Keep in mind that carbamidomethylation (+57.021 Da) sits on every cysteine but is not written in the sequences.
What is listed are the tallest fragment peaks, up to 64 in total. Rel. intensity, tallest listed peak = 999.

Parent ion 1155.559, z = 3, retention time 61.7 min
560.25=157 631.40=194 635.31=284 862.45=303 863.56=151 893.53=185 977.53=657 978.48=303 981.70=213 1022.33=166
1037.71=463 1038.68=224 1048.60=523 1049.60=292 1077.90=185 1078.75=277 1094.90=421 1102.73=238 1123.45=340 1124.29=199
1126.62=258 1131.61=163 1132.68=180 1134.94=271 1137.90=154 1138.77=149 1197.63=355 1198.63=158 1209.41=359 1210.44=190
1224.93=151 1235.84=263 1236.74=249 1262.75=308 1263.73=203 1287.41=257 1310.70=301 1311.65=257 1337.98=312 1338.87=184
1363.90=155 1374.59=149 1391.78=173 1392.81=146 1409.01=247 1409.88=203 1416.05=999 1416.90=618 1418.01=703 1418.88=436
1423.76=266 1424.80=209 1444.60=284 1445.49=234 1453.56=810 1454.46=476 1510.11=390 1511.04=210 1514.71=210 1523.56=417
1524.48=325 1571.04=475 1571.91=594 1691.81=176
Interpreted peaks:
1416.05 → b26++
1453.56 → y26++
1418.01 → y25++
977.53 → y8
1048.60 → y9
1571.04 → b29-H2O++
1037.71 → b19++
1523.56 → b28++
1510.11 → y27++
1209.41 → b22++
1197.63 → b11
1337.98 → y24++
1262.75 → y11
862.45 → y7
978.48 → y8 13C
1310.70 → b12
1049.60 → y9 13C
635.31 → y5
1134.94 → y20++
1423.76 → b13
1235.84 → b23-H2O++
1126.62 → b10
1287.41 → y23++
1311.65 → b12 13C
1424.80 → b13 13C
1263.73 → y11 13C
631.40 → b6
1132.68 → y10-NH3
1391.78 → y12
1131.61 → y10-H2O
1198.63 → b11 13C
560.25 → b5
863.56 → y7 13C
1392.81 → y12 13C
Best candidate: (ac)-STSELACTYAALILHDDGLEITADNINTICK - 99%
Intensity explained: 60%
Cleavages seen: 16 of 30
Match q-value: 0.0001
Protein match: Large ribosomal subunit protein P1 (P29763)
Protein positions: 2-32
Protein's organism: Chlamydomonas reinhardtii
Residues whose order the peaks leave open: S1-E4, Y9-A10, L14-L19, I21-T22, N25-I26, N27-T28, I29-K31

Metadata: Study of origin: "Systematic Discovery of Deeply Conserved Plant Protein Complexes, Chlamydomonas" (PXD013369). The biological source of the sample is Chlamydomonas reinhardtii. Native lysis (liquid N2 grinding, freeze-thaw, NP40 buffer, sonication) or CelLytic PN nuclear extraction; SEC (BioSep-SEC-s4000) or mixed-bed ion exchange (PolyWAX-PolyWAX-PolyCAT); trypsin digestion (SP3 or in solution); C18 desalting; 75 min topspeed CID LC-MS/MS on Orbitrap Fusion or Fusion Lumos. Recorded for this sample: run type: fraction series; material: whole cells; fraction: 50. Proteolysis was carried out with trypsin. Fragmented by CID. Low-resolution MS/MS; allow 0.5 m/z on fragment masses.